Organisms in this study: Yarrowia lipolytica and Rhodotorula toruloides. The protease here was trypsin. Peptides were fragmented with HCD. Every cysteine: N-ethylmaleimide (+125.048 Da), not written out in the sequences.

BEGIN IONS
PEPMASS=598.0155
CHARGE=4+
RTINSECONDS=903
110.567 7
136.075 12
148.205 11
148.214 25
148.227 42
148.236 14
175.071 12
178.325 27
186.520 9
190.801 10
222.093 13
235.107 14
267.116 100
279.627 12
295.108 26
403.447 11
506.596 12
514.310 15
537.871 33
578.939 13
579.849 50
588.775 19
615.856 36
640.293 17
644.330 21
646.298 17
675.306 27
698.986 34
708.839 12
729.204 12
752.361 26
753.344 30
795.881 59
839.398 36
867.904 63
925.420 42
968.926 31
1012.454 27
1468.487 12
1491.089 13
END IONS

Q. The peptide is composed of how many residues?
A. It contains 23 residues.

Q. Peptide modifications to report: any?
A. No reportable modification.

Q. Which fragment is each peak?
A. 514.310 (y4), 644.330 (y12(2+)), 708.839 (y13(2+)), 752.361 (y14(2+)), 795.881 (y15(2+)), 839.398 (y16(2+)), 867.904 (y17(2+)), 578.939 (y17(3+)), 925.420 (y18(2+)), 968.926 (y19(2+)), 646.298 (y19(3+)), 1012.454 (y20(2+)), 675.306 (y20(3+)), 698.986 (y21(3+)), 753.344 (y22(3+)), 295.108 (b2), 267.116 (a2), 175.071 (int. SS), 235.107 (int. YA), 136.075 (imm. Y)

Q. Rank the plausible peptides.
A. MYASSDGSSSEGRPSSSSDNRPK 99%

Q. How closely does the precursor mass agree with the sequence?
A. Calc. m/z 598.0135, error +3.4 ppm.

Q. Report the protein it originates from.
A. RHTO0S21e01244g1_1 (RHTO0S_21e01244g, A0A061BFY0, Rhodotorula toruloides), residues 614 to 636 (shared; other genes: 2).

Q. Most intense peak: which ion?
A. mz=267.116; ion=a2; description=the first 2 residues (MY), charge 1+, minus CO

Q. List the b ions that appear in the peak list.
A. b2.